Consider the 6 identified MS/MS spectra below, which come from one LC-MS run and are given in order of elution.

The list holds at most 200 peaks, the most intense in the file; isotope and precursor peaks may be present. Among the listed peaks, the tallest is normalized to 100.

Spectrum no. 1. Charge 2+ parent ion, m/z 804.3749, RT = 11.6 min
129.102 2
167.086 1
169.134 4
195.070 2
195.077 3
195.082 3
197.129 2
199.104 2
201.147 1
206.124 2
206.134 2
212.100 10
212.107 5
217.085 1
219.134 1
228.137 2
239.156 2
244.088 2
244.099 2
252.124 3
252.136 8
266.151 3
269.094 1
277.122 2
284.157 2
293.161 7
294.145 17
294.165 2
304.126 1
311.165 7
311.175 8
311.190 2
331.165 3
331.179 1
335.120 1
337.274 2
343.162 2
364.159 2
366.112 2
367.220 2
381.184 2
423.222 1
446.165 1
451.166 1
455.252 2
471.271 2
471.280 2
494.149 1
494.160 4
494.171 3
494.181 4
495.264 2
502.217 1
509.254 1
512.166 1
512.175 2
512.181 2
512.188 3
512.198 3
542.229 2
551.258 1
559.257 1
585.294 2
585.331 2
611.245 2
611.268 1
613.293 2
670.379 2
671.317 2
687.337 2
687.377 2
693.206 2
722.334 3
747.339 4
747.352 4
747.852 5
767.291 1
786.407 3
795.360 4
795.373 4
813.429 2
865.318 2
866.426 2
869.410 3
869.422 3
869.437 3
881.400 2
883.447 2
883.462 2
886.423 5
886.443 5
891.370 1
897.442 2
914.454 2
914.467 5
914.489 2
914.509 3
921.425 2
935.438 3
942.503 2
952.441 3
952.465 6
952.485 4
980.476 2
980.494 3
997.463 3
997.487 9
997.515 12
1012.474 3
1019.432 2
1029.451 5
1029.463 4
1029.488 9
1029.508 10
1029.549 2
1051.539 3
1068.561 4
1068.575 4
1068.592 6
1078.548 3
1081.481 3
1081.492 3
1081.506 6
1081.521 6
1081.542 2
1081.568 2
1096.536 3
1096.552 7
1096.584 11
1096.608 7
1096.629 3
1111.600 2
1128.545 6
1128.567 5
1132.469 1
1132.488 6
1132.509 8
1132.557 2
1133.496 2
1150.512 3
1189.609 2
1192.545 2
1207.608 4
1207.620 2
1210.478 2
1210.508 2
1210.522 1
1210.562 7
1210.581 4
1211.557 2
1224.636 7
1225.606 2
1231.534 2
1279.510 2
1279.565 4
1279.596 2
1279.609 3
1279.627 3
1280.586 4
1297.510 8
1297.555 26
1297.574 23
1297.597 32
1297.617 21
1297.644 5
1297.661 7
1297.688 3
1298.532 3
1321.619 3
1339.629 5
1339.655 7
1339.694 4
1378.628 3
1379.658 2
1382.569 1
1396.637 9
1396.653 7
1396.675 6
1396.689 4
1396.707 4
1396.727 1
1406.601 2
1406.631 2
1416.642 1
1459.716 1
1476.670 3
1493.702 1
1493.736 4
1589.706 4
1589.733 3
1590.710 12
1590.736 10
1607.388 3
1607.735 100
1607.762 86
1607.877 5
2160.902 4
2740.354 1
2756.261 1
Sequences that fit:
1. NPVSEERGKVQDCF [0.99]
Mods: none; Elemental formula: C67H106N20O24S; Error: -3.5 ppm; Taxon: Homo sapiens; Observed mass: 1606.735 Da
Ions assigned:
195.077  b2-NH3
212.100  b2
269.094  y2
293.161  b3-H2O
294.145  b3-NH3
294.165  b3-H2O M+1
311.175  b3
343.162  internal-VQD
366.112  y3-H2O
381.184  b4-NH3
494.171  y4-H2O
512.188  y4
611.245  y5
747.352  y13 2+
747.852  y13 2+ M+1
795.360  b7-NH3
795.373  p-H2O 2+
869.410  b8
935.438  y8-NH3
952.465  y8
980.494  b9-NH3
997.515  b9
1068.575  a10
1078.548  b10-H2O
1081.506  y9
1096.584  b10
1192.545  y10-H2O
1207.608  b11-NH3
1210.562  y10
1211.557  y10 M+1
1224.636  b11
1279.565  y11-H2O
1297.574  y11
1339.655  b12
1378.628  y12-H2O
1396.653  y12
1476.670  y13-NH3
1493.702  y13

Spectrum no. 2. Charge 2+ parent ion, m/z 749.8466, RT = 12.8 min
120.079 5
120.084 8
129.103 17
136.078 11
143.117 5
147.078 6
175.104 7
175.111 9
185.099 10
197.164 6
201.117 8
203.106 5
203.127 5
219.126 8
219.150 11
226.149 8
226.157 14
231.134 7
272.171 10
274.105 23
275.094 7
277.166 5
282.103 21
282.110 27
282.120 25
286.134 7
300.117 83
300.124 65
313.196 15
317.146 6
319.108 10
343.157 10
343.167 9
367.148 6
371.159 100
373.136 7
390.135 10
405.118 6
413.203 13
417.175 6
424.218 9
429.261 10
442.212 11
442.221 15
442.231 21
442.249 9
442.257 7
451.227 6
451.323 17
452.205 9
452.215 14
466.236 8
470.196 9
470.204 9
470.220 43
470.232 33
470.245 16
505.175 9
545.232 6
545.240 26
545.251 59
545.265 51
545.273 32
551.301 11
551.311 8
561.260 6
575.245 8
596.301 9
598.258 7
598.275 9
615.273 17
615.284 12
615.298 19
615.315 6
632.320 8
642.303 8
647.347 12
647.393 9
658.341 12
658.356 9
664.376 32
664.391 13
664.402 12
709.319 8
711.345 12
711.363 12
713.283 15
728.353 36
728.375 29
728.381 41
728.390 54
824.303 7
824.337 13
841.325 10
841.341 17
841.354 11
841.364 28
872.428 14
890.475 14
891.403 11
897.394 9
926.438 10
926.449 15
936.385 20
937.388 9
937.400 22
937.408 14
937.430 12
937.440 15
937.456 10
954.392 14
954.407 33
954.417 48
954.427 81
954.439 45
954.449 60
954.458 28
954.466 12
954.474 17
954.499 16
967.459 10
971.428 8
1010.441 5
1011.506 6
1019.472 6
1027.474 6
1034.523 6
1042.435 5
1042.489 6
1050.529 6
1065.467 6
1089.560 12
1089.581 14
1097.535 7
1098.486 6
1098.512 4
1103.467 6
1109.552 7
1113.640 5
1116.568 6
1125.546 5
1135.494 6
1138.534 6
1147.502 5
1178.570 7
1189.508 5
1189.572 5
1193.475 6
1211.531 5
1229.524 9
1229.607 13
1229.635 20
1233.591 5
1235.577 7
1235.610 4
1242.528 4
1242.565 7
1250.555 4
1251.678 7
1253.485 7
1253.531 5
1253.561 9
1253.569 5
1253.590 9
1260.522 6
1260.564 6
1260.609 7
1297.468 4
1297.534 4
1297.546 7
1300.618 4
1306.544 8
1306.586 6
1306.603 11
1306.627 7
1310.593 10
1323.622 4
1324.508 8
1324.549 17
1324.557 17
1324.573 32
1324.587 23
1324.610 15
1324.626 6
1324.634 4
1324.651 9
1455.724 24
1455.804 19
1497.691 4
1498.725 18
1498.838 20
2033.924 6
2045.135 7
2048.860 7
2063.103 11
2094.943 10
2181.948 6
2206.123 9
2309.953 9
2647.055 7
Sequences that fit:
1. [-17.0265]-QDPKM[+15.9949]NGALPSDAVG [0.90]
Mods: cyclisation to pyroglutamate on the N-terminus and oxidation on M5; Elemental formula: C62H99N17O24S; Error: +1.1 ppm; Taxon: Homo sapiens; Observed mass: 1497.679 Da
Ions assigned:
175.111  y2
343.157  y4-H2O
424.218  a4
452.215  b4
545.251  y6
658.341  y7
711.363  y8-H2O
841.354  b8
926.438  a9
937.408  b9-NH3
954.439  b9
1138.534  b11
1253.561  b12
1306.586  b13-H2O
1324.587  b13

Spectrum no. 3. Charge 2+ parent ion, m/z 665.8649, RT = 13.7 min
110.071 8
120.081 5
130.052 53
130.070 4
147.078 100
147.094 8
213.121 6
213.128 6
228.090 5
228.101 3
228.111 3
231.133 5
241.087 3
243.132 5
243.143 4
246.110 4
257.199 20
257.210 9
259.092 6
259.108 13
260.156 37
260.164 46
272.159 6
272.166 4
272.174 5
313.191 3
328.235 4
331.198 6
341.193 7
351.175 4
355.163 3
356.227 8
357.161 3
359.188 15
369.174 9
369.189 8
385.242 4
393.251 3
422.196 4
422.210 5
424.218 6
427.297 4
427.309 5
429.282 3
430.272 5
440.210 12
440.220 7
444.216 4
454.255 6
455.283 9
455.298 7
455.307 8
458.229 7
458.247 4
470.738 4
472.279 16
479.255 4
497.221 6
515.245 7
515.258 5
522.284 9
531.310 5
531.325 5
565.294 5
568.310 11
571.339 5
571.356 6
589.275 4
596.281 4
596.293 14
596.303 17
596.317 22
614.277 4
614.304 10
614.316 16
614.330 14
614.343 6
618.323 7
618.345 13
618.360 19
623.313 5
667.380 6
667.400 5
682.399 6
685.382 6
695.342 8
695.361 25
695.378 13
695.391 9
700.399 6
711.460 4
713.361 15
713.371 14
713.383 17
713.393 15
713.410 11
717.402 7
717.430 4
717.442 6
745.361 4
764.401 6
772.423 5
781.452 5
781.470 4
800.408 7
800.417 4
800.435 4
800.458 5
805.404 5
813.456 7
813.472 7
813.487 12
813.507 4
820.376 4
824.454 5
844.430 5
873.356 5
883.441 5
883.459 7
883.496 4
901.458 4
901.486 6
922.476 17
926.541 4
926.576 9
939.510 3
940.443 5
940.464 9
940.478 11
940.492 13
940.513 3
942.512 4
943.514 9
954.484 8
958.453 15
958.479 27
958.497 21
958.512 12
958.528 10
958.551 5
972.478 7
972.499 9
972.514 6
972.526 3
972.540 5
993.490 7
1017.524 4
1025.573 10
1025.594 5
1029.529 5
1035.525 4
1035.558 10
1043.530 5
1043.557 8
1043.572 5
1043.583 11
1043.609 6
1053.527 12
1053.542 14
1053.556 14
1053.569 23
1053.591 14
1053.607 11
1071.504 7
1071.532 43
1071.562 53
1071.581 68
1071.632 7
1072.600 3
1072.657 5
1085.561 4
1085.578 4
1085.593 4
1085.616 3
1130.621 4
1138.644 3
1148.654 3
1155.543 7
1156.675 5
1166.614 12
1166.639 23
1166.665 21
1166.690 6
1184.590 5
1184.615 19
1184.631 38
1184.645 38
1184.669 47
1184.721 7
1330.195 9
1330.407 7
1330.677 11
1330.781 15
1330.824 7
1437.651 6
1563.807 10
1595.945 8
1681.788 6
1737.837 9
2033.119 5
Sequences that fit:
1. EEKAGVVSTGLIQ [0.99]
Mods: none; Elemental formula: C57H99N15O21; Error: +0.9 ppm; Observed mass: 1329.715 Da
Ions assigned:
130.052  y1-NH3
147.078  y1
243.132  y2-NH3
246.110  internal-STG
259.092  b2
260.164  y2
272.159  internal-TGL
356.227  internal-KAGV
359.188  a3
369.174  b3-H2O
385.242  internal-TGLI
430.272  y4
440.210  b4-H2O
458.229  b4
470.738  b10-H2O 2+
515.245  b5
531.310  y5
596.303  b6-H2O
614.316  b6
618.345  y6
685.382  a7
695.378  b7-H2O
700.399  y7-NH3
713.383  b7
717.402  y7
772.423  a8
800.408  b8
883.459  b9-H2O
901.458  b9
926.541  y10-H2O
940.478  b10-H2O
958.479  b10
1043.572  a11
1053.556  b11-H2O
1071.562  b11
1166.639  b12-H2O
1184.645  b12

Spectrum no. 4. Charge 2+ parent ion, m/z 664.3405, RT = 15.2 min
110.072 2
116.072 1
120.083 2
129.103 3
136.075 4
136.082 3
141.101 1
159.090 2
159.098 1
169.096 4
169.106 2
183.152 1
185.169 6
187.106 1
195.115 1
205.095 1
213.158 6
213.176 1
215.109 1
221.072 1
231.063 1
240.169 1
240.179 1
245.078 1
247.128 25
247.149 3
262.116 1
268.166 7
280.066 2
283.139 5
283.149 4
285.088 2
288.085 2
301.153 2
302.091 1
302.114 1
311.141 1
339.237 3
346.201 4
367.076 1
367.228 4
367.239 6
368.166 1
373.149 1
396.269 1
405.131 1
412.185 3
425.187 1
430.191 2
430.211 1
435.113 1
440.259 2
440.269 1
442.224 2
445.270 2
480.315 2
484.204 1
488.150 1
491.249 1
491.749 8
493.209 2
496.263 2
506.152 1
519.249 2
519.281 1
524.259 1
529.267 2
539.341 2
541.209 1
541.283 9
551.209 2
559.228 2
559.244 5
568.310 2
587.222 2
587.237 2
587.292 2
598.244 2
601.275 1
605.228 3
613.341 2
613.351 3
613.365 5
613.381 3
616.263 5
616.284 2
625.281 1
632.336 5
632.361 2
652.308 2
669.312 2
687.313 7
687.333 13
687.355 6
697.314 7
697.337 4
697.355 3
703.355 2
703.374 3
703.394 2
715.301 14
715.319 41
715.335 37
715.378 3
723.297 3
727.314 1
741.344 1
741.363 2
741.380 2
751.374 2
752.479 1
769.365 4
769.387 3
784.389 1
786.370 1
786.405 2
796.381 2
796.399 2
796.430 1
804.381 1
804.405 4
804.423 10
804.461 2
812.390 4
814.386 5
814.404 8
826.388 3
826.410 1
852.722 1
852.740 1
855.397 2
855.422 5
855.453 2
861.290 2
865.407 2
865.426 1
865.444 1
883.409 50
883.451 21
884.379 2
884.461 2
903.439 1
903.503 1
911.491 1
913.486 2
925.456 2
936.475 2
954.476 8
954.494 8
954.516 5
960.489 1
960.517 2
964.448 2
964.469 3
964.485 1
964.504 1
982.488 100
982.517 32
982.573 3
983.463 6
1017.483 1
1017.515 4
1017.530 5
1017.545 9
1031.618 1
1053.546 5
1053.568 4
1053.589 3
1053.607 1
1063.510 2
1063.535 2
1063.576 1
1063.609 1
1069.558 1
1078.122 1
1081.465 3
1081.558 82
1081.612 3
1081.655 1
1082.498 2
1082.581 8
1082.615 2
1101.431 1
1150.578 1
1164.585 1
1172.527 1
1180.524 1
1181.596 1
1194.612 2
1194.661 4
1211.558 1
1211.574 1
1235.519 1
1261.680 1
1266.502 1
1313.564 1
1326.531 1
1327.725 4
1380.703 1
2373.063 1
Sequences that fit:
1. KGDEEGVPAVVID [0.99]
Mods: none; Elemental formula: C57H94N14O22; Error: -0.2 ppm; Taxon: Homo sapiens; Observed mass: 1326.666 Da
Ions assigned:
169.096  b2-NH3
245.078  internal-DE
247.128  y2
268.166  internal-VPA
283.139  b3-H2O
301.153  b3
346.201  y3
367.239  internal-VPAV
412.185  b4-H2O
430.191  b4
445.270  y4
491.749  b10 2+
541.283  b11 2+
559.244  b5
598.244  b6-H2O
613.351  y6
616.263  b6
687.333  a7
697.314  b7-H2O
715.319  b7
784.389  a8
812.390  b8
855.422  a9
865.407  b9-H2O
883.409  b9
954.494  a10
964.469  b10-H2O
982.488  b10
1053.568  a11
1063.535  b11-H2O
1081.558  b11
1181.596  y12-H2O
1194.661  b12
Probable co-eluting peptide: DDGM[+15.9949]AVATGSWDS (2+, m/z 664.26): b2 231.063, b3 288.085, y5 551.209, b6 605.228, y7 723.297

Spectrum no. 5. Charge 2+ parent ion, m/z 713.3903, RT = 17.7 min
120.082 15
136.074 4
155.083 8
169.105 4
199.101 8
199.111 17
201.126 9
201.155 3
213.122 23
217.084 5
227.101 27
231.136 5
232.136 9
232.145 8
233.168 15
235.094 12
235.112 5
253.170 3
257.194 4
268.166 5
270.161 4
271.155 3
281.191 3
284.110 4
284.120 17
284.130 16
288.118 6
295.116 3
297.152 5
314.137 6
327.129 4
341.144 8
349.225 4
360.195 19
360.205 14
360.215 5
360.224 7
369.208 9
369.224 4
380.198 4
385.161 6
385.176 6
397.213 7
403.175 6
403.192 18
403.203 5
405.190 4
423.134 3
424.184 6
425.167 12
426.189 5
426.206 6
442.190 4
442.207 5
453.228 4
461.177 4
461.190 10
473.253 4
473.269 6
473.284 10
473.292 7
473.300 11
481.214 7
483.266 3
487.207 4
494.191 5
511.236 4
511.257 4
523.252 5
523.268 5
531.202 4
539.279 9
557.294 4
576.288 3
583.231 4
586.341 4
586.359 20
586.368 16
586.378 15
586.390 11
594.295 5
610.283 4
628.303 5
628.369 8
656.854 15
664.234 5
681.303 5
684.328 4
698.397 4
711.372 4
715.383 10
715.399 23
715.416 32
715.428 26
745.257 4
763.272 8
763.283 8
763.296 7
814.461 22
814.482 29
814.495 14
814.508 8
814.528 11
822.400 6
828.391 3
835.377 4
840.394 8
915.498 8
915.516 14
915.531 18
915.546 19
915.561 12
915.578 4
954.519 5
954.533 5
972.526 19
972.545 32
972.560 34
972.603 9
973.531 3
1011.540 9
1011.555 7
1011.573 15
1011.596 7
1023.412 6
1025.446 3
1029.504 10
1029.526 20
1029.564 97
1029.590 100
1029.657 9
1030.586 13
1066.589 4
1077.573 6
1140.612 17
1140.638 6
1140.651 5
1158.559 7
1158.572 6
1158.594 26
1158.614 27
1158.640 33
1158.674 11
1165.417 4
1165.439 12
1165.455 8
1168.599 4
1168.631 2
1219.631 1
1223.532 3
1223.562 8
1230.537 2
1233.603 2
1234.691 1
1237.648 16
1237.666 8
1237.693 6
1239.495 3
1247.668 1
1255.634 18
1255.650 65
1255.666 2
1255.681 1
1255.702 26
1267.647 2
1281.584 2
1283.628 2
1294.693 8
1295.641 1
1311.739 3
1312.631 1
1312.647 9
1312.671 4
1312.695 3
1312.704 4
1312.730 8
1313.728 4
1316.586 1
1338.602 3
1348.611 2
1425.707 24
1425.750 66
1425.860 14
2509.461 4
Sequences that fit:
1. LGPEGGTVELIQGR [0.99]
Mods: none; Elemental formula: C61H104N18O21; Error: +2.6 ppm; Taxon: Homo sapiens; Observed mass: 1424.766 Da
Ions assigned:
232.136  y2
268.166  b3
341.144  internal-GPEG
360.195  y3
397.213  b4
473.284  y4
511.257  b6
586.368  y5
594.295  b7-H2O
656.854  y13 2+
698.397  y6-NH3
711.372  b8
715.416  y6
814.482  y7
822.400  b9-H2O
840.394  b9
915.531  y8
954.533  y9-H2O
972.545  y9
1011.555  y10-H2O
1029.564  y10
1066.589  b11
1140.612  y11-H2O
1158.614  y11
1237.648  y12-H2O
1255.650  y12
1294.693  y13-H2O
1295.641  y13-NH3
1312.695  y13

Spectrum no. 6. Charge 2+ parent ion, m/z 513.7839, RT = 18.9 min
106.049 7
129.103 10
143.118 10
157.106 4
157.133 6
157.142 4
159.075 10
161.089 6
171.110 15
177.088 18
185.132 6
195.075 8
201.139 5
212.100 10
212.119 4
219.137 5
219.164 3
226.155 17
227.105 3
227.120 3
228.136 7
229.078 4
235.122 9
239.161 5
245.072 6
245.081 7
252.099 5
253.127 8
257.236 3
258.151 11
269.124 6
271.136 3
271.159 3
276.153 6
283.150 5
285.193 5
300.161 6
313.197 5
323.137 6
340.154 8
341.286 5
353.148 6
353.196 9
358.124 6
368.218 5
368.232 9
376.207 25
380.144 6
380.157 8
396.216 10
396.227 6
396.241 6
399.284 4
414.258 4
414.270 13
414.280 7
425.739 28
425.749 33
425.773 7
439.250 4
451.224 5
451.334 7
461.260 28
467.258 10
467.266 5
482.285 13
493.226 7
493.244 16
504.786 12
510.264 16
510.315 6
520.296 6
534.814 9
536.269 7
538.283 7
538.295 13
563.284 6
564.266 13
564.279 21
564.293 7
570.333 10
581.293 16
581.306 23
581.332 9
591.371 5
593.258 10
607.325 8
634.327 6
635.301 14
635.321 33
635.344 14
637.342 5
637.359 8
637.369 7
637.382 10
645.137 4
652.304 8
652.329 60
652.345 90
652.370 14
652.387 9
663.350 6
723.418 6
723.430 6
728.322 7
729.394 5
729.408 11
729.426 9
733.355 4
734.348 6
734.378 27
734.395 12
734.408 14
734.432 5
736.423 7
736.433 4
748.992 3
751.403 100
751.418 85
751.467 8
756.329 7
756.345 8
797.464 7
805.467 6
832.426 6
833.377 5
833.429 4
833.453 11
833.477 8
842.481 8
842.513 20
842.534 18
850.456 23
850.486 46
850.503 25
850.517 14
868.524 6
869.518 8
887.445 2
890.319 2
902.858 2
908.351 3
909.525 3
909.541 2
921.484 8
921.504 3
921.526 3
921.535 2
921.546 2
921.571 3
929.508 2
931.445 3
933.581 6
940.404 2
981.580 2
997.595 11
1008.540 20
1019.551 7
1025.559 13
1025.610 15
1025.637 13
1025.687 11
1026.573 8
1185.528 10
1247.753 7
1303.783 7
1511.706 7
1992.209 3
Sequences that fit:
1. NPGAGLAAVVAS [0.99]
Mods: none; Elemental formula: C44H75N13O15; Error: +2.6 ppm; Taxon: Homo sapiens; Observed mass: 1025.553 Da
Ions assigned:
106.049  y1
159.075  y2-H2O
177.088  y2
195.075  b2-NH3
212.100  b2
252.099  b3-NH3
269.124  b3
276.153  y3
323.137  b4-NH3
340.154  b4
380.157  b5-NH3
467.258  internal-PGAGLA
493.244  b6-NH3
504.786  p-H2O 2+
510.264  b6
563.284  b7-H2O
564.279  b7-NH3
581.306  b7
634.327  b8-H2O
635.321  b8-NH3
652.345  b8
734.378  b9-NH3
751.403  b9
797.464  y10-H2O
833.453  b10-NH3
850.486  b10
921.504  b11

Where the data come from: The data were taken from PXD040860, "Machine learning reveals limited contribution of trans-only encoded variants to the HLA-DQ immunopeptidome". Sample species: Homo sapiens. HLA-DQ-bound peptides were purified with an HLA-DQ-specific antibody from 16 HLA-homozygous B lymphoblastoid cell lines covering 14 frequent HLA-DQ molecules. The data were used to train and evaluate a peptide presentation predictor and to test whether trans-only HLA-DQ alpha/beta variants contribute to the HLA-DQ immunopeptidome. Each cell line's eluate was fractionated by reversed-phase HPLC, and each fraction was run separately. Experimental condition: run type: fraction series; strain: IHW09090; material: HLA-homozygous B lymphoblastoid cells; medium: RPMI with 15% fetal bovine serum and sodium pyruvate; extract: HLA-DQ-bound peptides (SPVL3 antibody affinity eluate); fraction: RP-HPLC fraction 20. There was no protease digestion in this experiment. Acquisition was done on TripleTOF 5600.